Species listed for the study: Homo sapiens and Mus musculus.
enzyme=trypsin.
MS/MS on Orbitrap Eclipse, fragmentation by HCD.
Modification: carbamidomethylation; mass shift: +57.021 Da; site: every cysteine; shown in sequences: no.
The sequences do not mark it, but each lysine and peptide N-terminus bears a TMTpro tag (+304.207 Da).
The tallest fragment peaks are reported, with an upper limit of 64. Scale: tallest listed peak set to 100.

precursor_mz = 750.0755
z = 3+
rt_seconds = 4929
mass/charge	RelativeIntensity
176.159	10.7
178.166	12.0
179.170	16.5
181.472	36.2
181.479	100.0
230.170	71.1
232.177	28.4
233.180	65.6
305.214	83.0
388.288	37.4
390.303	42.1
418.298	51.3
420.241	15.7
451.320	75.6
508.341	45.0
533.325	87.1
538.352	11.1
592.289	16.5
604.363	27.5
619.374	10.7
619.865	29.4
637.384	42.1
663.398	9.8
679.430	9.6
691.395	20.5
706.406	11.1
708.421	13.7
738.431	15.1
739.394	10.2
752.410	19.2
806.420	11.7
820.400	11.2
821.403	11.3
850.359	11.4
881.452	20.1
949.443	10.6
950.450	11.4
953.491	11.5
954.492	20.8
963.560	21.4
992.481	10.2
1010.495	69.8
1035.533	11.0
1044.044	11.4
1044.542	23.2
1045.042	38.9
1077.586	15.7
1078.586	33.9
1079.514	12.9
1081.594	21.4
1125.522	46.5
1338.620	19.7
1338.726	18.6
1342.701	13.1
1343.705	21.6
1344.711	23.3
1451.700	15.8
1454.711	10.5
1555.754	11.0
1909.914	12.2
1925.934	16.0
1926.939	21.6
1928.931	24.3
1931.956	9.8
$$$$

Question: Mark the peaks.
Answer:
451.320,y1
508.341,y2
637.384,y3
752.410,y4
881.452,y5
1010.495,y6
1125.522,y7
418.298,b1
533.325,b2
604.363,b3
691.395,b4
619.865,b6 2+
806.420,b9 2+
619.374,y3-H2O
992.481,y6-H2O
390.303,a1
663.398,a4
706.406,int(DASK)
305.214,whole tag

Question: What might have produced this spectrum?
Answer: IDASKN[Deamidated]EEDEGK
Confidence in the match: confident, 99%

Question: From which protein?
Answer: Isoform 2 of Heterogeneous nuclear ribonucleoprotein D0 (HNRNPD, Q14103-2, Homo sapiens), residues 68 to 79 (shared; other genes: 1).

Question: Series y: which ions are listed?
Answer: y1, y2, y3, y4, y5, y6 and y7.

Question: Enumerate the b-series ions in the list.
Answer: b1, b2, b3, b4, b6 and b9.